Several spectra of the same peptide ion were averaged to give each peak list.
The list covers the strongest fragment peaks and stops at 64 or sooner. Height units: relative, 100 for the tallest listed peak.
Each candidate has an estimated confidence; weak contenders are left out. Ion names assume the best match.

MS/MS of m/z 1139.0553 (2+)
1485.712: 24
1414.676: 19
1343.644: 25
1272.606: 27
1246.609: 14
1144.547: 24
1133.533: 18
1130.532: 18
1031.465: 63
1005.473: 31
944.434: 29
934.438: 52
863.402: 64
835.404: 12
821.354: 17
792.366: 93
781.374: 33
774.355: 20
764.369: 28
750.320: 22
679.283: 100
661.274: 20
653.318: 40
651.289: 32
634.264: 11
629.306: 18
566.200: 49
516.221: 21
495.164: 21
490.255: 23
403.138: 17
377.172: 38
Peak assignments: y3 = 377.172; y4 = 490.255; y5 = 653.318; y6 = 781.374; y7 = 944.434; y8 = 1031.465; y9 = 1144.547; y10 = 1272.606; y11 = 1343.644; y12 = 1414.676; y13 = 1485.712; b4 = 495.164; b5 = 566.200; b6 = 679.283; b7 = 792.366; b8 = 863.402; b9 = 934.438; b10 = 1005.473; b11 = 1133.533; b12 = 1246.609; b6-H2O = 661.274; b7-H2O = 774.355; a6 = 651.289; a7 = 764.369; a8 = 835.404; precursor-NH3++ = 1130.532; TDDA internal = 403.138
Interpretation: YTDDALIAAAQLSYQYISDR
Confidence: 99%
Mods: none; Theoretical neutral mass: 2276.0961 Da; Cleavages seen: 14 of 19; Stretches of unproven order: Y1-D4, S18-R20

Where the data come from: Source species: Zea mays. Fragment ions were generated by CID.